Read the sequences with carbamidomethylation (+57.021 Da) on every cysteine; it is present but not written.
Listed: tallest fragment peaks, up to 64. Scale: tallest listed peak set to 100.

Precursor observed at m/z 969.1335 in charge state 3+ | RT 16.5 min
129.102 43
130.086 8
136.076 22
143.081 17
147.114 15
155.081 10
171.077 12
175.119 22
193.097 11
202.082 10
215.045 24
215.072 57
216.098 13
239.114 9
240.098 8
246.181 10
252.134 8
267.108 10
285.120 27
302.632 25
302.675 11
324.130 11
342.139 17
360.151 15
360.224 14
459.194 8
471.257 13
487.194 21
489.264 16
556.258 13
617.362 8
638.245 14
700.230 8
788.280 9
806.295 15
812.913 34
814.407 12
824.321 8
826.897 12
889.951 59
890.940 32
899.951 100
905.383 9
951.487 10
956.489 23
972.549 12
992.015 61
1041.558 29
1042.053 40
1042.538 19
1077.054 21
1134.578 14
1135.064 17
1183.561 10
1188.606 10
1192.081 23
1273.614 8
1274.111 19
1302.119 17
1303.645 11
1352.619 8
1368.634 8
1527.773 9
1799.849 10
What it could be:
* GGSTGYDN(+0.98)AVALPAGGRGDEEELAKENVK [very high, 98%]
Theoretical neutral mass: 2904.3737 Da
Precursor mass error: +1.7 ppm
Matched intensity: 58%
Bonds covered: 17 of 28
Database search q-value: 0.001
Source protein: 33 kDa subunit of oxygen evolving system of photosystem II (LOC100827507, I1H3F3)
Protein's organism: Brachypodium distachyon
Observed mass: 2904.379 Da
Order not shown by the fragments: G1-S3, P13-G18, E20-A24
Annotated peaks:
y1	147.11
y2	246.18
y3	360.22
y4	489.26
y5	617.36
y10	1188.61
y11	1303.65
y17^2+	899.95
y18^2+	956.49
y19^2+	992.02
y20^2+	1041.56
y21^2+	1077.05
y22^2+	1134.58
y23^2+	1192.08
y24^2+	1273.61
y25^2+	1302.12
b3	202.08
b5	360.15
b7	638.25
b9	824.32
y1-18	129.10
y1-17	130.09
y4-18	471.26
y9-17	1042.54
y17-18^2+	890.94
y23-17^2+	1183.56
b4-18	285.12
b5-18	342.14
b9-18	806.30
Y immonium	136.08
y20^2+ iso1	1042.05
y24^2+ iso1	1274.11

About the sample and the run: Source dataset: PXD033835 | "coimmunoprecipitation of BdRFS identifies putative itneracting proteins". Species sampled: Brachypodium distachyon. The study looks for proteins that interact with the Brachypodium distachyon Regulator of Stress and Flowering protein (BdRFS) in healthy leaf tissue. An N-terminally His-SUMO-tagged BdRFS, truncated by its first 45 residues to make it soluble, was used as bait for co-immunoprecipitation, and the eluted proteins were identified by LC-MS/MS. The protease here was trypsin. Mass spectrometer Q Exactive HF, fragmentation HCD.